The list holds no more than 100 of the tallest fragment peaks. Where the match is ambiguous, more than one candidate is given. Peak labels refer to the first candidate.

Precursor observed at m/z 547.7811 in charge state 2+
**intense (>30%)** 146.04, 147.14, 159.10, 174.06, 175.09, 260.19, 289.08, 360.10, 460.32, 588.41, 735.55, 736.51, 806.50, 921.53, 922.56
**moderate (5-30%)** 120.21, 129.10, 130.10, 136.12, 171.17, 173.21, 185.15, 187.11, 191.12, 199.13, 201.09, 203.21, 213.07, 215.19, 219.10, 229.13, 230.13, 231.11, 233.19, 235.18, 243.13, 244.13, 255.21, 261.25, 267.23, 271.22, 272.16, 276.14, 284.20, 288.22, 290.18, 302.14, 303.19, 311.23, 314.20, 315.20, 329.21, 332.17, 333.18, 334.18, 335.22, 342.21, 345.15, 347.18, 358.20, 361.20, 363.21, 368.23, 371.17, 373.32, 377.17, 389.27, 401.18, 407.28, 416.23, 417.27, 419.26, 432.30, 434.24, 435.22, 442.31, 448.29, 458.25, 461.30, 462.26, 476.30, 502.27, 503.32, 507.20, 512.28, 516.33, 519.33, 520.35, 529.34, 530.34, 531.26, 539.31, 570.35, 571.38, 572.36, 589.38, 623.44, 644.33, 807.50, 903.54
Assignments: 147.14 [y1] | 260.19 [y2] | 373.32 [y3] | 460.32 [y4] | 588.41 [y5] | 735.55 [y6] | 368.23 [y6^2] | 806.50 [y7] | 921.53 [y8] | 174.06 [b1] | 289.08 [b2] | 360.10 [b3] | 507.20 [b4] | 129.10 [y1-H2O] | 130.10 [y1-NH3] | 243.13 [y2-NH3] | 442.31 [y4-H2O] | 570.35 [y5-H2O] | 571.38 [y5-NH3] | 903.54 [y8-H2O] | 271.22 [b2-H2O] | 342.21 [b3-H2O] | 146.04 [a1] | 332.17 [a3] | 120.21 [imm. F] | 361.20 [b3+i] | 572.36 [y5-NH3+i] | 589.38 [y5+i] | 736.51 [y6+i] | 807.50 [y7+i] | 922.56 [y8+i]
Candidates, best first:
#1 (+42.01)-MDAFQSILK [very strong, 99%]
PTMs: acetylation on the N-terminus
Chemical formula: C49H79N11O15S
Monoisotopic mass: 1093.5478 Da
Mass error: -0.1 ppm
Share of listed intensity explained: 58%
Backbone bonds with an ion: 8 of 8
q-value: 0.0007
Protein's organism: Mus musculus
Order not fixed by the main ion series: none

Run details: Origin (species): Mus musculus. Sample details: strain: C57BL/6J; material: sciatic nerve myelin fraction (pooled nerves); extract: myelin isolated by sucrose gradient ultracentrifugation. Protein cleavage by trypsin. MS/MS on Orbitrap Fusion Lumos, fragmentation by HCD. Fragments were measured at unit resolution, so match them within 0.5 m/z.